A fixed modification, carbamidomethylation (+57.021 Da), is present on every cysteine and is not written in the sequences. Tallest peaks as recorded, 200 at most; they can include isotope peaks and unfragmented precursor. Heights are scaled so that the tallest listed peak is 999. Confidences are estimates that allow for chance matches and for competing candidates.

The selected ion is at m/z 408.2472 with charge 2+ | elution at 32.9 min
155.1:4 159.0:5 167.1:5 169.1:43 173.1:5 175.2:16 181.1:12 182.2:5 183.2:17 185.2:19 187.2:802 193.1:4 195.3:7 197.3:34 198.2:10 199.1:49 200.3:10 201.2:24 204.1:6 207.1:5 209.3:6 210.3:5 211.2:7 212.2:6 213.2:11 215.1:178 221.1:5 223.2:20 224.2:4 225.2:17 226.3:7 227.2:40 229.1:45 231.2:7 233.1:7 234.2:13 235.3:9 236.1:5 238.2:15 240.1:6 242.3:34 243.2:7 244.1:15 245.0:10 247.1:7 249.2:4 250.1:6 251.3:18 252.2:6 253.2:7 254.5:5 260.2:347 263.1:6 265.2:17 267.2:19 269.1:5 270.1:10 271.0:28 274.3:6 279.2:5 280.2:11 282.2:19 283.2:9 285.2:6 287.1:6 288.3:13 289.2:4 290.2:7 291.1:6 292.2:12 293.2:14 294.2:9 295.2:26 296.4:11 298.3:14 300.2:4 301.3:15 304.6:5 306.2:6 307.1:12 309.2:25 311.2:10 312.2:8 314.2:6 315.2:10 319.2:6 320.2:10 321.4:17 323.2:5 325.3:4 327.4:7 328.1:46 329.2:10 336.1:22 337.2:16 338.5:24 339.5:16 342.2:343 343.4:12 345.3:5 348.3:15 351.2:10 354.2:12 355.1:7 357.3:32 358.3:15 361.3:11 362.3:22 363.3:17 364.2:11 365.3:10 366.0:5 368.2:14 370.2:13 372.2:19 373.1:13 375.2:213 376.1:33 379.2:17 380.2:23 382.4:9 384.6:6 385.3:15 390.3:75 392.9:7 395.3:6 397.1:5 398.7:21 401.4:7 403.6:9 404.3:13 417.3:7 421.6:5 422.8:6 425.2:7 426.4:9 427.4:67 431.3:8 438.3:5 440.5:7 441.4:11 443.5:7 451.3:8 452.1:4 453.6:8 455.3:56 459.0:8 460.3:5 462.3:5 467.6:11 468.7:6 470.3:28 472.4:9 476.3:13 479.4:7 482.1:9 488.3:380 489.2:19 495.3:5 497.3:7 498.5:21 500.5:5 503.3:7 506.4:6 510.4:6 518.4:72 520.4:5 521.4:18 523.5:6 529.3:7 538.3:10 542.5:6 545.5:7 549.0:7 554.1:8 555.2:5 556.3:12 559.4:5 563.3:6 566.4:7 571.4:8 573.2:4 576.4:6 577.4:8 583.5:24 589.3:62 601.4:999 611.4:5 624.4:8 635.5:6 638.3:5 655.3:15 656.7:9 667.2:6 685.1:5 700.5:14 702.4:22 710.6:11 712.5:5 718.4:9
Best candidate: DVILDLK
Probability: 90%
Modified residues: none
Precursor mass error: -0.2 ppm
Explained intensity: 55%
Backbone bonds with an ion: 4 of 6
Neutral mass: 814.480 Da
Marked peaks:
m/z 187.2: a2
m/z 215.1: b2
m/z 242.3: y2-H2O
m/z 260.2: y2
m/z 328.1: b3
m/z 357.3: y3-H2O
m/z 375.2: y3
m/z 376.1: y3 M+1
m/z 470.3: y4-H2O
m/z 488.3: y4
m/z 489.2: y4 M+1
m/z 583.5: y5-H2O
m/z 601.4: y5

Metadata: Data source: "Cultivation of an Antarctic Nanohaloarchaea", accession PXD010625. Sample details: run type: fraction series; organism: Candidatus Nanohaloarchaeum antarcticus with Halorubrum lacusprofundi (enrichment co-culture); material: cells (whole cell protein extract); extract: SDS-PAGE gel slice, in-gel trypsin digest; fraction: gel slice 95-175 kDa. Digestion of the proteins employed trypsin. Spectra from Orbitrap Fusion Lumos. Expect fragment mass errors of up to 0.5 m/z.